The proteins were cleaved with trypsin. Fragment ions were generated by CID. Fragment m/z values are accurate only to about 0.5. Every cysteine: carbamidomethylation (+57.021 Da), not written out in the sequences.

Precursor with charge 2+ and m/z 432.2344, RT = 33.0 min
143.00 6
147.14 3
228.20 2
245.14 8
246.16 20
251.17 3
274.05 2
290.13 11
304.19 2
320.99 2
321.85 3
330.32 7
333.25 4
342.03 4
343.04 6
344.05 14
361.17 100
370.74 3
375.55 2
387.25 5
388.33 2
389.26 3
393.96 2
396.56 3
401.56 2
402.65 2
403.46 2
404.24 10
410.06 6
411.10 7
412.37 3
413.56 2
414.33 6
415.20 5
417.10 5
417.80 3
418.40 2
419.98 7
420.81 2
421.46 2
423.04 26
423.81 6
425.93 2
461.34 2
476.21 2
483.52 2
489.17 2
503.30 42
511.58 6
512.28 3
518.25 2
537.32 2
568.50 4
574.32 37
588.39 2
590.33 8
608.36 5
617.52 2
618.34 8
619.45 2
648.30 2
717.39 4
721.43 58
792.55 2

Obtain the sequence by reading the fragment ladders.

The precursor's neutral mass is 862.454 Da, given m/z 432.2344 and charge 2+.

y ions, from the C-terminus, starting at water plus a proton (19.018):
y1 147.14: +128.12 = K/Q
y2 246.16: +99.02 = V
y? 503.30: +257.14 = a gap that may be A + W, or C(+57.02) + P, or E + K/Q, or R + T (this step gives no order)
y? 574.32: +71.02 = A
y? 721.43: +147.11 = F
Interval from the last y ion to the full peptide (MH+): 142.03 = a mass that would fit A + A

From a start of one proton (1.007), the b ions read from the N-terminal end:
b2 143.00: +141.99 = a mass that would fit A + A
b3 290.13: +147.13 = F
b? 618.34: +328.21 = a gap (residues unknown)
b? 717.39: +99.05 = V
Whole peptide (MH+, less water) minus the last b ion: 128.06 = K/Q

Combined: (141.99 Da)FA(257.14 Da)V(K/Q). These steps give only the mass of each gap.

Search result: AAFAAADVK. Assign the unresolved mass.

- AA: calculated 142.074, observed 141.99
- AAD: calculated 257.101, observed 257.14
The peptide's calculated mass is 862.455 Da.

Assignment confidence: 99%
Peak annotations:
147.14,y1+
246.16,y2+
503.30,y5+
574.32,y6+
721.43,y7+
143.00,b2+
290.13,b3+
618.34,b7+
717.39,b8+
404.24,a5+
590.33,a7+
361.17,y3+ or b4+
423.04,precursor-H2O++
619.45,b7+ 13C